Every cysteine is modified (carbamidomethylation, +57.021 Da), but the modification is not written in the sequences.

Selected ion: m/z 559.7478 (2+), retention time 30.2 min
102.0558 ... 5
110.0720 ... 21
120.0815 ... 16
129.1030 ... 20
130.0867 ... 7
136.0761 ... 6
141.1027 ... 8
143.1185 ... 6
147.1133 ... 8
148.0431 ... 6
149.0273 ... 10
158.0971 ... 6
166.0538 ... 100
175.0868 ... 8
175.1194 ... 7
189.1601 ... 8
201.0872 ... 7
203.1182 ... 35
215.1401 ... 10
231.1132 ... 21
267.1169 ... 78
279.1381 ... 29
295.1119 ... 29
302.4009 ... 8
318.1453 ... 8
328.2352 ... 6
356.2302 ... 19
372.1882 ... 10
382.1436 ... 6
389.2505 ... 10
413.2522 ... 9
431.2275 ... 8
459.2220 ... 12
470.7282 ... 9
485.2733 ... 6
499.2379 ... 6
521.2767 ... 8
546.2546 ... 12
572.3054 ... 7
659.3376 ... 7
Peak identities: 166.0538: y1, 279.1381: y2, 521.2767: y3, 295.1119: b2, 382.1436: b3, 148.0431: y1-H2O, 215.1401: y2-CH4SO, 231.1132: b2-CH4SO, 318.1453: b3-CH4SO, 267.1169: a2, 328.2352: K[GG]I-CO internal, 356.2302: K[GG]I internal, 372.1882: EK[GG] internal, 459.2220: SEK[GG] internal, 485.2733: EK[GG]I internal, 546.2546: SSEK[GG] internal, 572.3054: SEK[GG]I internal, 102.0558: E immonium, 120.0815: F immonium
Plausible peptides:
#1 M[Oxidation]FSSEK[GG]IM[Oxidation] (confidence 99%)
Modifications: oxidation on M1, a diglycine remnant of ubiquitin on K6 and oxidation on M8
Backbone bonds with an ion: 5 of 7
Source protein: Transmembrane protein 87B (TMEM87B, Q96K49)
Position in protein: 548-555
Protein's organism: Homo sapiens

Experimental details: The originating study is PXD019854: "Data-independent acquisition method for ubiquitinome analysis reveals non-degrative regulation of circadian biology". In terms of species, the sample is from Homo sapiens. Lysis in SDC buffer, reduction/alkylation, trypsin/LysC digestion; basic reversed-phase fractionation into 96 fractions concatenated into pools; K-ε-GG antibody diGly enrichment; nanoLC (50 cm C18) on Q Exactive HF-X, DDA Top12 HCD for library. Experimental condition: strain: U2OS; material: cells; treatment: MG132 (proteasome inhibitor); dose: 10 µM; time: 4 h; medium: DMEM with 10% fetal bovine serum; extract: diGly (K-ε-GG) antibody enrichment; fraction: pool P2. Protease for the digest: trypsin. Fragmentation used: HCD.